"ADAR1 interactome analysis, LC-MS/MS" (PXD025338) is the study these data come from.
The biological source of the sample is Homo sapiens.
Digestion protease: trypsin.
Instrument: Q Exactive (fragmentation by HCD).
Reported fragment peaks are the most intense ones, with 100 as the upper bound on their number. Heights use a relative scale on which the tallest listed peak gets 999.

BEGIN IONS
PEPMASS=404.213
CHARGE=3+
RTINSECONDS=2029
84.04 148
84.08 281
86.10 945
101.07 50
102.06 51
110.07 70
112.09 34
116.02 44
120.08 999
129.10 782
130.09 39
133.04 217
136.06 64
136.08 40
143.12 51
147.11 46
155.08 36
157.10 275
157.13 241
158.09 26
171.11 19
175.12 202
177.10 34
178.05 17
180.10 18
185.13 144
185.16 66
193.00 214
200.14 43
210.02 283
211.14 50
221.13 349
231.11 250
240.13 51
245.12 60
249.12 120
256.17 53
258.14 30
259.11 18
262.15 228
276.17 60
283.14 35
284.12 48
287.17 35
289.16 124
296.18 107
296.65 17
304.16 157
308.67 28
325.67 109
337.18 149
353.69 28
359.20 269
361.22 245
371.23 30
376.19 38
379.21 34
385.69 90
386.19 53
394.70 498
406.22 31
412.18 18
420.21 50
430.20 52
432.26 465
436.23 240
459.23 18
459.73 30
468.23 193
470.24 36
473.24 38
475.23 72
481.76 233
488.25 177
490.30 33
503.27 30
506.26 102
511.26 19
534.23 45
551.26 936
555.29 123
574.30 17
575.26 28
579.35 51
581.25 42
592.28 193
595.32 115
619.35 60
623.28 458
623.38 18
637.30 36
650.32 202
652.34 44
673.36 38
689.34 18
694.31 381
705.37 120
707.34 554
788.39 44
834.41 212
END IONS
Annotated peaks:
m/z 175.12: y1
m/z 262.15: y2
m/z 361.22: y3
m/z 432.26: y4
m/z 592.28: y5
m/z 296.65: y5++
m/z 705.37: y6
m/z 834.41: y7
m/z 481.76: y8++
m/z 555.29: y9++
m/z 249.12: b2
m/z 506.26: b4
m/z 619.35: b5
m/z 158.09: y1-NH3
m/z 245.12: y2-NH3
m/z 575.26: y5-NH3
m/z 473.24: y8-NH3++
m/z 231.11: b2-H2O
m/z 359.20: b3-H2O
m/z 180.10: b3-H2O++
m/z 488.25: b4-H2O
m/z 221.13: a2
m/z 240.13: internal-AVS-H2O
m/z 258.14: internal-AVS
m/z 371.23: internal-KEI
m/z 84.04: imm. E-H2O
m/z 84.08: imm. K-NH3
m/z 86.10: imm. L/I
m/z 102.06: imm. E
m/z 112.09: imm. R-NH3
m/z 120.08: imm. F
m/z 133.04: imm. C(cam)
Sequence: TFKEIC[Carbamidomethyl]AVSR [0.99]
Modified residues: carbamidomethylation on C6 | Explained intensity: 44% | Bonds covered: 9 of 9 | Protein's organism: Homo sapiens | Order taken from the database: none